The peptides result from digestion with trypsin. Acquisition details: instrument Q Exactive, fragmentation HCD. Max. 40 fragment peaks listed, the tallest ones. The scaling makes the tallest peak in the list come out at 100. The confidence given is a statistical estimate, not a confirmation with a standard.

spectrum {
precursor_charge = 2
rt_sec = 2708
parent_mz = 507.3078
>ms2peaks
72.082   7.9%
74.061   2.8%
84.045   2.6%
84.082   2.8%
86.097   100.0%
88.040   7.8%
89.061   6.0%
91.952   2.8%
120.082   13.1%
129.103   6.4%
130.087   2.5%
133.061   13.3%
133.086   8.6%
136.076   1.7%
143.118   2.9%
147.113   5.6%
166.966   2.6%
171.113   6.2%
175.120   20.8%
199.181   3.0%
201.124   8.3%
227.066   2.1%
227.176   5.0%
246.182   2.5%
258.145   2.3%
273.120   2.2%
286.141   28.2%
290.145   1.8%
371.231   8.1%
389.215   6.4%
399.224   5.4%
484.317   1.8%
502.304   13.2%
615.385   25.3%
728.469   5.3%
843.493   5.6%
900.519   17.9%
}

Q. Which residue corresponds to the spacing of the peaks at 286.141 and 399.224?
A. A gap of 113.083 fits leucine or isoleucine (L/I), residue mass 113.084.

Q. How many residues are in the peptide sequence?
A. The peptide is 9 residues long.

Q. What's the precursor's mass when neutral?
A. Evaluating 2 × (m/z − 1.00728) gives 1012.601 Da.

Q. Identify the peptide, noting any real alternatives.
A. IGDIIIVDR
Assignment confidence: 99%

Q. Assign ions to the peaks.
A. 175.120: y1; 290.145: y2; 389.215: y3; 502.304: y4; 615.385: y5; 728.469: y6; 843.493: y7; 900.519: y8; 171.113: b2; 286.141: b3; 399.224: b4; 273.120: y2-NH3; 143.118: a2; 258.145: a3; 371.231: a4; 199.181: int II-CO; 227.176: int II; 72.082: immonium V; 86.097: immonium L/I; 88.040: immonium D

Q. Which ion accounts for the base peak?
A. The signal at m/z 86.097 corresponds to immonium L/I, namely the immonium ion of leucine or isoleucine.

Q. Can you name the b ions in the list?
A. b2, b3 and b4.